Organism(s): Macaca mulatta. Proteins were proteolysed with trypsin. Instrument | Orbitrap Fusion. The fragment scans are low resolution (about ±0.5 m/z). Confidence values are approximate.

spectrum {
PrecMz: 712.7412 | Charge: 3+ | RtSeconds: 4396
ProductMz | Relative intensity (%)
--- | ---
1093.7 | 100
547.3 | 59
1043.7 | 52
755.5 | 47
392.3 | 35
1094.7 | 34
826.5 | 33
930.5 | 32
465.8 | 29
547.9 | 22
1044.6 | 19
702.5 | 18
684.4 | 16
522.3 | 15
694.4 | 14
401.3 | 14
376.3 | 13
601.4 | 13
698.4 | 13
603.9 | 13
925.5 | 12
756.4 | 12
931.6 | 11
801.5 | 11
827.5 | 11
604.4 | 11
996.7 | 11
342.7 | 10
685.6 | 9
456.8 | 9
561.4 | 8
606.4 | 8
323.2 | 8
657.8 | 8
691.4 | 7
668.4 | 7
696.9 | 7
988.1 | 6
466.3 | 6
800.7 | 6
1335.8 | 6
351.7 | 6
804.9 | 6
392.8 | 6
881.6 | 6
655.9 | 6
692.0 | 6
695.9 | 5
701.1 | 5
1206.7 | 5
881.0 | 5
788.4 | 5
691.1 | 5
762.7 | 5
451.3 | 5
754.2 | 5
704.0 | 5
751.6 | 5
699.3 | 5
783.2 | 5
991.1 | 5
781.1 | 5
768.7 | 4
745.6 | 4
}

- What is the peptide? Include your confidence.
  - [TMTpro]-APQTVELPAVAGHTLTAR: very high

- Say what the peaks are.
  376.3 b1+
401.3 b5++
465.8 b6++
522.3 b7++
547.3 y11++
561.4 y5+
601.4 b3+
603.9 y12++
606.4 b9++
655.9 b10++
668.4 y13++
684.4 b4-H2O+
691.4 b11++
698.4 y6+
699.3 y6+ M+1
702.5 b4+
755.5 y7+
756.4 y7+ M+1
768.7 y15++
788.4 b13++
801.5 b5+
826.5 y8+
827.5 y8+ M+1
881.0 y17++
925.5 y9+
930.5 b6+
931.6 b6+ M+1
996.7 y10+
1043.7 b7+
1044.6 b7+ M+1
1093.7 y11+
1094.7 y11+ M+1
1206.7 y12+
1335.8 y13+